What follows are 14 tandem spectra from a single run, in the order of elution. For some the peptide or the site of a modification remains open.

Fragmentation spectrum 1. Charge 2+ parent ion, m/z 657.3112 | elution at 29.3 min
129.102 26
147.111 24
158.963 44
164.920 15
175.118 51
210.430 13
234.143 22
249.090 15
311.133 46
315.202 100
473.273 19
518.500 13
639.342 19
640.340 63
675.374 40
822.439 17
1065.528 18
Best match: M(+15.99)TNEFAGGTNKK [90%]
Elemental formula: C54H88N16O20S
Precursor mass error: -0.2 ppm
Intensity explained: 29%
Bonds covered: 4 of 11
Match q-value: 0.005
Neutral mass: 1312.608 Da
Ions assigned: y1-18 at 129.102; y1 at 147.111; b2 at 249.090; y4-17 at 473.273; y7 at 675.374; y8 at 822.439; y10 at 1065.528

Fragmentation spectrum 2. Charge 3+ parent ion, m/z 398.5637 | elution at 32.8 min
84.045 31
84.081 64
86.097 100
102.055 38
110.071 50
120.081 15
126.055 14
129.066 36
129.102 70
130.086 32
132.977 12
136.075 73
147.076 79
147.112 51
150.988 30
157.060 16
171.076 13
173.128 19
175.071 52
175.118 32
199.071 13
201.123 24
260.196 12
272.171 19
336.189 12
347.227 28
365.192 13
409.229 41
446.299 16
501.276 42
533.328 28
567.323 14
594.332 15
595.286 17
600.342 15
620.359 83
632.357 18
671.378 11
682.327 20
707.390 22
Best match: KHGSIAVTQPR [99%]
Elemental formula: C51H88N18O15
Precursor mass error: +1.4 ppm
Intensity explained: 30%
Bonds covered: 5 of 10
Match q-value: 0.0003
Neutral mass: 1192.669 Da
Ions assigned: Imm-Q-17 at 84.045; Imm-K-17 at 84.081; Imm-L/I at 86.097; Imm-H at 110.071; y1 at 175.118; y2 at 272.171; y6^2 at 336.189; y4 at 501.276; b6 at 594.332; y5 at 600.342; y6 at 671.378
Probable second peptide in the scan: SSSSVSLK/2 at m/z 397.72, with y1 at 147.112; b2 at 175.071; y2 at 260.196; y3 at 347.227; y5 at 533.328; y6 at 620.359; y7 at 707.390

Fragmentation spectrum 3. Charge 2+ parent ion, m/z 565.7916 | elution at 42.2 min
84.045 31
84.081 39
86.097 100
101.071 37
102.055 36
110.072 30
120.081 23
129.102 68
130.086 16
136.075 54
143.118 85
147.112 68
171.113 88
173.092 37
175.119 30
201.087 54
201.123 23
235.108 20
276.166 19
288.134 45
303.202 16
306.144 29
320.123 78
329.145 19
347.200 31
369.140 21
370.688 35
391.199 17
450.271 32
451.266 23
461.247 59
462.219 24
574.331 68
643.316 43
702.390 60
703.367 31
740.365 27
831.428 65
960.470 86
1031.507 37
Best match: VAEEQLNATR [99%]
Elemental formula: C46H79N15O18
Precursor mass error: -3.6 ppm
Intensity explained: 54%
Bonds covered: 9 of 9
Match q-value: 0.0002
Neutral mass: 1129.569 Da
Ions assigned: Imm-E-18 at 84.045; Imm-L/I at 86.097; Imm-Q at 101.071; Imm-E at 102.055; a2 at 143.118; b2 at 171.113; int(AT) at 173.092; y1 at 175.119; int(AE) at 201.087; y2 at 276.166; y3 at 347.200; y4 at 461.247; y5 at 574.331; y6 at 702.390; y7 at 831.428; y8 at 960.470; y9 at 1031.507

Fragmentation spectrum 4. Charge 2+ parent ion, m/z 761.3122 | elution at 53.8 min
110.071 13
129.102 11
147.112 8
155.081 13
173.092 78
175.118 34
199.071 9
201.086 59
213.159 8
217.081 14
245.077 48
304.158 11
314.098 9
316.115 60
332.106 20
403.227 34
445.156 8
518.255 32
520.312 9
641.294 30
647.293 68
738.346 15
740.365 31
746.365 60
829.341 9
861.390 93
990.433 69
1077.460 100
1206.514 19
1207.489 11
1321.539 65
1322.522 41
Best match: AEDESEDVEDVER [99%]
Elemental formula: C59H92N16O31
Precursor mass error: -1.0 ppm
Intensity explained: 82%
Bonds covered: 11 of 12
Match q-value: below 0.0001
Neutral mass: 1520.610 Da
Ions assigned: a2 at 173.092; y1 at 175.118; int(ES-18) at 199.071; b2 at 201.086; int(ES) at 217.081; int(ED) at 245.077; y2 at 304.158; int(DES-18) at 314.098; b3 at 316.115; int(DES) at 332.106; y3 at 403.227; b4 at 445.156; y4 at 518.255; y5 at 647.293; y6 at 746.365; y7 at 861.390; y8 at 990.433; y9 at 1077.460; y10 at 1206.514; y11 at 1321.539

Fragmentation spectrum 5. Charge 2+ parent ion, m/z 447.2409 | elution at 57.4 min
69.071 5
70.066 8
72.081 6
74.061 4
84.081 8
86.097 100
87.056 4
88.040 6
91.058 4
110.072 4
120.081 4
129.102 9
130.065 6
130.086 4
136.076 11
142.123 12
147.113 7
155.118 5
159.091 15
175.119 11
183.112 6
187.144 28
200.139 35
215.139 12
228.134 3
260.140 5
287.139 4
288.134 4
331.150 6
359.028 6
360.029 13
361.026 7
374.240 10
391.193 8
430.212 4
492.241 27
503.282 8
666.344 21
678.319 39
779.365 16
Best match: NIYEGGLK [99%]
Elemental formula: C40H64N10O13
Precursor mass error: +2.0 ppm
Intensity explained: 46%
Bonds covered: 4 of 7
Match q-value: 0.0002
Neutral mass: 892.467 Da
Ions assigned: Imm-K-17 at 84.081; Imm-L/I at 86.097; a1 at 87.056; y1-18 at 129.102; y1-17 at 130.086; Imm-Y at 136.076; y1 at 147.113; a2 at 200.139; b2 at 228.134; y4 at 374.240; b3 at 391.193; y5 at 503.282; y6 at 666.344

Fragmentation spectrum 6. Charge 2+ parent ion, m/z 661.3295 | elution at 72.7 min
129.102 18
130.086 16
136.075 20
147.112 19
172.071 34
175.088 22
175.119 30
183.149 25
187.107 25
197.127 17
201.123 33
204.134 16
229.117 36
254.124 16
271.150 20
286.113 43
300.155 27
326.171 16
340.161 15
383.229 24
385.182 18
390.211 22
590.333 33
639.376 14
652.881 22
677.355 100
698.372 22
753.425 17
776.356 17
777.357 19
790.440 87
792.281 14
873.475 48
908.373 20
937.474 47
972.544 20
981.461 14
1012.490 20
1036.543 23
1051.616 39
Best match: NGNVM(+15.99)LSSLTNR [99%]
Elemental formula: C52H92N18O20S
Precursor mass error: -0.9 ppm
Intensity explained: 48%
Bonds covered: 7 of 11
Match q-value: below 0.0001
Neutral mass: 1320.644 Da
Ions assigned: b2 at 172.071; y1 at 175.119; int(LS) at 201.123; y2-18 at 271.150; b3 at 286.113; b4 at 385.182; y3 at 390.211; y6 at 677.355; y7 at 790.440; y8-64 at 873.475; y8 at 937.474; y9-64 at 972.544; y9 at 1036.543

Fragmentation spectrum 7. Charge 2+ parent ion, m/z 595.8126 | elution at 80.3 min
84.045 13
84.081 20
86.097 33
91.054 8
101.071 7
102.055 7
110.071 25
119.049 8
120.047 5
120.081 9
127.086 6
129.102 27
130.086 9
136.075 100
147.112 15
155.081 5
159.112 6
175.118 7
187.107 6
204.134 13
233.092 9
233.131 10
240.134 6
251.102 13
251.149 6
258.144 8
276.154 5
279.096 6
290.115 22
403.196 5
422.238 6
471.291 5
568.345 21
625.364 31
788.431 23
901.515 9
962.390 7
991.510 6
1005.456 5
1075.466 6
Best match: AAM(+15.99)LYGPPGIGK [99%]
Elemental formula: C54H87N13O15S
Precursor mass error: -4.9 ppm
Intensity explained: 66%
Bonds covered: 7 of 11
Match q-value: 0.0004
Neutral mass: 1189.611 Da
Ions assigned: Imm-K-17 at 84.081; Imm-L/I at 86.097; int(GP-28) at 127.086; y1-18 at 129.102; y1-17 at 130.086; Imm-Y at 136.075; y1 at 147.112; int(GP) at 155.081; y2-17 at 187.107; y2 at 204.134; b3 at 290.115; b4 at 403.196; int(PPGIG) at 422.238; y5 at 471.291; y6 at 568.345; y7 at 625.364; y8 at 788.431; y9 at 901.515

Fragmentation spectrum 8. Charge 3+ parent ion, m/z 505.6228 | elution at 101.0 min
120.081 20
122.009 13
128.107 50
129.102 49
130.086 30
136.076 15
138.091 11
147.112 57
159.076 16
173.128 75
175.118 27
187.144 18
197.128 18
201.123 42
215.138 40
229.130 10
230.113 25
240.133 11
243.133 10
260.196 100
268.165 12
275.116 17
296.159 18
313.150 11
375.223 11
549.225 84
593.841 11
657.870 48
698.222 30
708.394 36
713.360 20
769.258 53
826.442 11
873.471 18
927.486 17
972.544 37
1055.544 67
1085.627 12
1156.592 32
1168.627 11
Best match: VTGATIVNRVEDLK [99%]
Elemental formula: C65H115N19O22
Precursor mass error: +0.1 ppm
Intensity explained: 55%
Bonds covered: 9 of 13
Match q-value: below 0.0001
Neutral mass: 1513.847 Da
Ions assigned: y1-18 at 129.102; y1-17 at 130.086; y1 at 147.112; int(TG) at 159.076; a2 at 173.128; int(TI-28) at 187.144; int(TI-18) at 197.128; b2 at 201.123; int(TI) at 215.138; int(TGA) at 230.113; b3-18 at 240.133; y2 at 260.196; y3 at 375.223; y10^2 at 593.841; y12^2 at 657.870; y13^2 at 708.394; y7 at 873.471; y8 at 972.544; y9 at 1085.627

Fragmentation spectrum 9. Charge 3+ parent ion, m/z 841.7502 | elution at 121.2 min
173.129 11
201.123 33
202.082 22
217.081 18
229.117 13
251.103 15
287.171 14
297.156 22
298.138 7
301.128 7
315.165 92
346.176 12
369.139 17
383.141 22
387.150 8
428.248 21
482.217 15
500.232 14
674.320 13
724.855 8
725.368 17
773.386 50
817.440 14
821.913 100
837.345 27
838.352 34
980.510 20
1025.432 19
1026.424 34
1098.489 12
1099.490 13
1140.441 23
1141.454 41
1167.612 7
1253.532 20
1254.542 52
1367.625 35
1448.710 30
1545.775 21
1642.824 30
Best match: YSISETSIPPPSYSIVQHNEFK [60%]
Neutral mass: 2522.229 Da
Ions assigned: b2 at 251.103; b3-18 at 346.176; int(SIVQ) at 428.248; y5 at 674.320; y12^2 at 724.855; y13^2 at 773.386; y14^2 at 821.913; y12 at 1448.710; y13 at 1545.775; y14 at 1642.824

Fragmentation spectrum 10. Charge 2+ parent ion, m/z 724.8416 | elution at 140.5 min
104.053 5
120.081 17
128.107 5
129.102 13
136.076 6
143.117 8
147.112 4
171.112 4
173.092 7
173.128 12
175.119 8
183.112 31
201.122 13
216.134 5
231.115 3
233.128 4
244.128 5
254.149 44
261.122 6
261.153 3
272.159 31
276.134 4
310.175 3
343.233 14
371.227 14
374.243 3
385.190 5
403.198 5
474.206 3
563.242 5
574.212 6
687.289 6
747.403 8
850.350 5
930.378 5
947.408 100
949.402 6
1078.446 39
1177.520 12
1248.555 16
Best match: VTAVMPYLC(+45.99)YSR [99%]
Elemental formula: C64H101N15O17S3
Precursor mass error: +1.7 ppm
Intensity explained: 83%
Bonds covered: 8 of 11
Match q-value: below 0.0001
Neutral mass: 1447.669 Da
Ions assigned: Imm-M at 104.053; Imm-Y at 136.076; int(AV-28) at 143.117; int(AV) at 171.112; int(TA) at 173.092; a2 at 173.128; y1 at 175.119; b2-18 at 183.112; b2 at 201.122; int(VM) at 231.115; int(PY-28) at 233.128; b3-18 at 254.149; int(PY) at 261.122; b3 at 272.159; a4 at 343.233; b4 at 371.227; int(TAVM) at 403.198; y7^2 at 474.206; y4 at 574.212; y5 at 687.289; y6 at 850.350; y7-17 at 930.378; y7 at 947.408; y8 at 1078.446; y9 at 1177.520; y10 at 1248.555

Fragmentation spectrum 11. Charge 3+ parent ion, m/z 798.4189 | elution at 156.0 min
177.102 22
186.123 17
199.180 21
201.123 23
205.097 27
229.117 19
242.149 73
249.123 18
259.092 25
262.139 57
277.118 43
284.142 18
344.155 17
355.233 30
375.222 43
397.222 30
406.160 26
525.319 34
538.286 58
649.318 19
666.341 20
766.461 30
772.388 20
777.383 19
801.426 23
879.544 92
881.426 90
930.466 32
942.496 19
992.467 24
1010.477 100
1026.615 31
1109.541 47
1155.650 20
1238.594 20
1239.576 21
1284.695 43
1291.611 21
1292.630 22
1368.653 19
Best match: GALIKPWIFEEVESQQYLDK [99%]
Elemental formula: C112H169N25O33
Precursor mass error: +1.4 ppm
Intensity explained: 79%
Bonds covered: 13 of 19
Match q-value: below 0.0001
Neutral mass: 2392.235 Da
Ions assigned: int(EV-28) at 201.123; int(EV) at 229.117; b3 at 242.149; int(FE-28) at 249.123; int(EE) at 259.092; y2 at 262.139; int(FE) at 277.118; int(SQQ) at 344.155; b4 at 355.233; y3 at 375.222; int(PWI) at 397.222; int(FEE) at 406.160; int(IKPW) at 525.319; y4 at 538.286; y5-17 at 649.318; y5 at 666.341; b7 at 766.461; y6-17 at 777.383; b8 at 879.544; y7 at 881.426; y8-18 at 992.467; y8 at 1010.477; b9 at 1026.615; y9 at 1109.541; b10 at 1155.650; y10 at 1238.594; b11 at 1284.695

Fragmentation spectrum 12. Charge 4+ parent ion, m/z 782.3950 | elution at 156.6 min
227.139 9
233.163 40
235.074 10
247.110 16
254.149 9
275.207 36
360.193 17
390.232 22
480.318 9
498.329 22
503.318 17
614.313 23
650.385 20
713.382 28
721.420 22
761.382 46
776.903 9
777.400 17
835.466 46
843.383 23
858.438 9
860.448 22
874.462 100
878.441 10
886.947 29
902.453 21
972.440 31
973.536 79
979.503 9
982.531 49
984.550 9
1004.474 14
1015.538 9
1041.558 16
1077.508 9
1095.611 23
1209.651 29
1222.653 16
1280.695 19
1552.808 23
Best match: FIGKEDALVFSM(+15.99)GYGTNANLFNAFLDKK [99%]
Elemental formula: C144H216N34O42S
Precursor mass error: -0.7 ppm
Intensity explained: 67%
Bonds covered: 16 of 27
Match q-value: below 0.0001
Neutral mass: 3125.551 Da
Ions assigned: a2 at 233.163; int(SM(+15.99)) at 235.074; y2 at 275.207; y3 at 390.232; y4 at 503.318; y5 at 650.385; y6 at 721.420; b7 at 761.382; y14^2 at 776.903; y7 at 835.466; y15^2 at 858.438; b8 at 874.462; y16-17^2 at 878.441; y16^2 at 886.947; b9 at 973.536; y8 at 982.531; y19^2 at 1077.508; y9 at 1095.611; y10 at 1209.651; y11 at 1280.695; y14 at 1552.808

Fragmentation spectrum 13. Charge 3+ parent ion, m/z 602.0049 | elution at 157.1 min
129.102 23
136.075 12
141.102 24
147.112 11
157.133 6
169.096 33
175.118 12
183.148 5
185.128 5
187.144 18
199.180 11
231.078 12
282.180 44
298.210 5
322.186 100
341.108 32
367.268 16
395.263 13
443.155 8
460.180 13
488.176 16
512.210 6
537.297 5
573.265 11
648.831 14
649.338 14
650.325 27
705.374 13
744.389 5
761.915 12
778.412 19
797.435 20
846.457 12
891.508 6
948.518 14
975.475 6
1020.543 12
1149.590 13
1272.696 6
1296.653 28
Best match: IPALIFEEIKNVDFR [99%]
Elemental formula: C85H134N20O23
Precursor mass error: -0.1 ppm
Intensity explained: 67%
Bonds covered: 11 of 14
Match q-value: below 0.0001
Neutral mass: 1802.993 Da
Ions assigned: int(PA-28) at 141.102; int(AL-28) at 157.133; int(PA) at 169.096; y1 at 175.118; a2 at 183.148; int(AL) at 185.128; b3 at 282.180; int(ALI) at 298.210; y2 at 322.186; a4 at 367.268; b4 at 395.263; y10^2 at 648.831; y10^2 iso1 at 649.338; y5 at 650.325; y11^2 at 705.374; y12^2 at 761.915; y6 at 778.412; y13^2 at 797.435; y7 at 891.508; y8 at 1020.543; y9 at 1149.590; y10 at 1296.653

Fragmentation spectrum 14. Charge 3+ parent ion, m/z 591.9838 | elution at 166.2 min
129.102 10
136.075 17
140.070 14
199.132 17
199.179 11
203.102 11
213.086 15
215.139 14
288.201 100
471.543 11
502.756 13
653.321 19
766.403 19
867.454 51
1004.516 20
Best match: ETLLELAHTLYSDLR [90%]
Elemental formula: C79H128N20O26
Precursor mass error: -0.7 ppm
Intensity explained: 81%
Bonds covered: 5 of 14
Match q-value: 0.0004
Neutral mass: 1772.930 Da
Ions assigned: Imm-Y at 136.075; a2 at 203.102; b2-18 at 213.086; int(TL) at 215.139; y2 at 288.201; y8^2 at 502.756; y5 at 653.321; y6 at 766.403; y7 at 867.454; y8 at 1004.516

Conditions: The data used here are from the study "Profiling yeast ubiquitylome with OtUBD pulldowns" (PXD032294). The sample comes from Saccharomyces cerevisiae. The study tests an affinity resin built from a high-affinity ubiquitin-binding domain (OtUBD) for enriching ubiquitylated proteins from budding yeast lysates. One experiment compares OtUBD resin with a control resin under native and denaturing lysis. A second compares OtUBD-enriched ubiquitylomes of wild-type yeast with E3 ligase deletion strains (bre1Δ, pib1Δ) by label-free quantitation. Conditions of this sample: material: whole cell lysate, affinity pulldown eluate; medium: YPD; time: mid-exponential phase. Enzyme: trypsin. Spectra from Q Exactive.